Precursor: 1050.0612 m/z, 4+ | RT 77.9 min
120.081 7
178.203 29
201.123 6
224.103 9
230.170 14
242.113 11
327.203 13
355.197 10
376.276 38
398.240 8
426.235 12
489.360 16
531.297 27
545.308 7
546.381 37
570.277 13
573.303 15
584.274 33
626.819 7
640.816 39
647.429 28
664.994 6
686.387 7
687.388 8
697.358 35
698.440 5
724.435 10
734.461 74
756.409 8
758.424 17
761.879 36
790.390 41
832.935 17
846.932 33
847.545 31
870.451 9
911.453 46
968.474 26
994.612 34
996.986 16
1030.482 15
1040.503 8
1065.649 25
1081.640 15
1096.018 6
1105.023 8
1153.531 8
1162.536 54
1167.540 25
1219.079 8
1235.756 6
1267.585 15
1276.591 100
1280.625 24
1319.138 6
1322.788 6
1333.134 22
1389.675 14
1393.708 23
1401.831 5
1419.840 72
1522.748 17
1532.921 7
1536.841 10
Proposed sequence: [+229.1629]-ATEPQNC[+57.0215]HLIEGLENGSEDIDILPSGLAFISTGLK[+229.1629] (90%)
Molecular formula: C178[13C]8H300N44[15N]2O61S
Share of listed intensity explained: 87%
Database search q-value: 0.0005
From protein: Serum paraoxonase/lactonase 3 (Pon3, Q62087)
Residues: 36-70
Species: Mus musculus
Order not fixed by the main ion series: A1-E3, P4-Q5, G26-L27
Fragment matches: y1 at 376.28, y2 at 489.36, y3 at 546.38, y4 at 647.43, y5 at 734.46, y6 at 847.55, y7 at 994.61, y8 at 1065.65, y10 at 1235.76, y11 at 1322.79, y12 at 1419.84, y13 at 1532.92, b3 at 531.30, b5 at 756.41, b6 at 870.45, b7 at 1030.48, b8 at 1167.54, b8^2 at 584.27, b9 at 1280.63, b9^2 at 640.82, b10 at 1393.71, b10^2 at 697.36, b11 at 1522.75, b11^2 at 761.88, b12^2 at 790.39, b13^2 at 846.93, b14^2 at 911.45, b15^2 at 968.47, b16^2 at 996.99, b17^2 at 1040.50, b18^2 at 1105.02, b19^2 at 1162.54, b20^2 at 1219.08, b21^2 at 1276.59, b22^2 at 1333.13, b23^2 at 1389.68, y12-18 at 1401.83, b18-18^2 at 1096.02, b19-18^2 at 1153.53, b21-18^2 at 1267.59, int. IS at 201.12, int. PSG-18 at 224.10, int. PSG at 242.11, int. LPSG at 355.20, int. PSGLA at 426.24, int. PSGLAF at 573.30, imm(F) at 120.08, cleaved tag at 230.17

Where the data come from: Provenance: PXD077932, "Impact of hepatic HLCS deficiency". The sample was prepared from Mus musculus. Sample conditions: run type: fraction series; material: liver; genotype: Hlcs floxed; time: 24 h fasted; tmt mix: eGFP-injected control and iCre-injected Hlcs liver knockout; fraction: 6. The proteins were cleaved with trypsin. Peptides were fragmented with HCD and the spectra were recorded on Orbitrap Fusion Lumos.